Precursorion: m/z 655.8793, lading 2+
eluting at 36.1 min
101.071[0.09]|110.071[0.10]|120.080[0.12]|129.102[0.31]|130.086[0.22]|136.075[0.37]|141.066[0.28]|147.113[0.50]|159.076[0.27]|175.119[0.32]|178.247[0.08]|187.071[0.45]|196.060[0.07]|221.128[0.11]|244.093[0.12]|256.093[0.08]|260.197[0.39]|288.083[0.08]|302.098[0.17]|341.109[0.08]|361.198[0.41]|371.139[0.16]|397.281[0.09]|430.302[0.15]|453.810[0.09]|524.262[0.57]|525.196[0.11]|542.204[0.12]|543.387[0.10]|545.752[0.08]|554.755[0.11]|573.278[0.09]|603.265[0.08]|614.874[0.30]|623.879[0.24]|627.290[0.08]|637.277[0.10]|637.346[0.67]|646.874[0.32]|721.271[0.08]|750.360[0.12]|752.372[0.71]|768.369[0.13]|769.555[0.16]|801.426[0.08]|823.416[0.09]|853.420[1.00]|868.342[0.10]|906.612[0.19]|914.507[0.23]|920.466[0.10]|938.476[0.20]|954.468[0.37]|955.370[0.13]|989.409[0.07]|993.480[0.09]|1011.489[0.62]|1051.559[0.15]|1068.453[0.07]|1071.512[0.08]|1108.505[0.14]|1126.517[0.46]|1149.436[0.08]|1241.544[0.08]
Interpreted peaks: 147.113 -> y1+ +K, 260.197 -> y2+ +L, 430.302 -> y4+ +GI, 543.387 -> y5+ +L, 769.555 -> y7+ +II, 906.612 -> y8+ +H, 453.810 -> y8++, 542.204 -> b4+, 768.369 -> b6+ +II, 938.476 -> b8+ +LG, 1051.559 -> b9+ +I, 129.102 -> y1-H2O+, 130.086 -> y1-NH3+, 637.277 -> b5-H2O+, 750.360 -> b6-H2O+, 920.466 -> b8-H2O+, 623.879 -> precursor-CH4SO++, 646.874 -> precursor-H2O++, 397.281 -> IILG internal, 101.071 -> immonium Q, 110.071 -> immonium H
Putative IDs:
1. EM(+15.99)QHIILGILK	0.99
Calculated monoisotopic mass: 1309.7428 Da | Precursor error: +1.0 ppm | Bond coverage: 7 of 10 | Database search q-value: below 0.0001 | Measured neutral mass: 1309.744 Da
Probable co-eluting peptide: ADDGTTDLYWR (2+, m/z 656.79): 175.119 -> y1+, 187.071 -> b2+, 302.098 -> b3+, 361.198 -> y2+, 524.262 -> y3+, 637.346 -> y4+, 752.372 -> y5+, 853.420 -> y6+, 954.468 -> y7+, 1011.489 -> y8+, 1126.517 -> y9+, 1241.544 -> y10+

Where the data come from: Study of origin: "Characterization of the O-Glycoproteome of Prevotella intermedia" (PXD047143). The sample was taken from Prevotella intermedia ATCC 25611 = DSM 20706. Enzyme used for proteolysis: trypsin. Instrument of acquisition: Orbitrap Fusion Lumos.